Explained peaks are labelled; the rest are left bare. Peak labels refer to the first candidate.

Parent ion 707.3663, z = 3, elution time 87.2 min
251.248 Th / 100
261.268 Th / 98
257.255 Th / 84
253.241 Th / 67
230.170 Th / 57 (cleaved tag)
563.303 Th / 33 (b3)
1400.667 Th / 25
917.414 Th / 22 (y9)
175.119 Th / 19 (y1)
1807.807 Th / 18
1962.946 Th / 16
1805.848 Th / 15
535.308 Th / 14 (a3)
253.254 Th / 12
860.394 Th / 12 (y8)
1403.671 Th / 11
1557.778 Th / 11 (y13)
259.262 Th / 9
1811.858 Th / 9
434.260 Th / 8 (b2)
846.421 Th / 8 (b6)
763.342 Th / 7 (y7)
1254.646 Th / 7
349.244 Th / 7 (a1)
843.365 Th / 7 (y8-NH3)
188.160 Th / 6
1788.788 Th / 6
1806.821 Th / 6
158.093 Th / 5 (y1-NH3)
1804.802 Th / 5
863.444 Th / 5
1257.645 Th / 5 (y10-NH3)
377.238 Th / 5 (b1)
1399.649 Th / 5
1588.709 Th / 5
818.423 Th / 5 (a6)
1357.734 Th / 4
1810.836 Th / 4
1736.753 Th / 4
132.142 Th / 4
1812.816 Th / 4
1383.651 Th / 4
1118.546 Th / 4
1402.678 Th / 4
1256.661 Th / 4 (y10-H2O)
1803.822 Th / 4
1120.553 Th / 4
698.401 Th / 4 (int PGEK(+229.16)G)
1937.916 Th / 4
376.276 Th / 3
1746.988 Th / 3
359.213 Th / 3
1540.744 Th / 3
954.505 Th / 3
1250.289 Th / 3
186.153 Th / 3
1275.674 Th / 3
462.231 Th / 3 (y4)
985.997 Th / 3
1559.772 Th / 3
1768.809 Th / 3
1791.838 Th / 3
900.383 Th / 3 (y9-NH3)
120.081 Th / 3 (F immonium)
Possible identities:
1. (+229.16)-FGEPGEK(+229.16)GPPGM(+15.99)TGER [0.98]
Mods: a TMT 6/10/11-plex tag on the N-terminus, a TMT 6/10/11-plex tag on K7 and oxidation on M12 | Elemental formula: C86[13C]8H148N22[15N]2O29S | Theoretical neutral mass: 2119.0774 Da | Share of listed intensity explained: 29% | Bond coverage: 9 of 15 | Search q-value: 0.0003 | Protein: Collagen, type IX, alpha (MGAL_10B012587, A0A8B6GDL1) | Residues: 872-887 | Organism: Mytilus galloprovincialis | Order taken from the database: P4-E6, P10-M12, T13-E15

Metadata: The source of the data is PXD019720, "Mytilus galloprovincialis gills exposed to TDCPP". In terms of species, the sample is from Mytilus galloprovincialis. Digestion enzyme: trypsin. Spectra from LTQ Orbitrap Elite.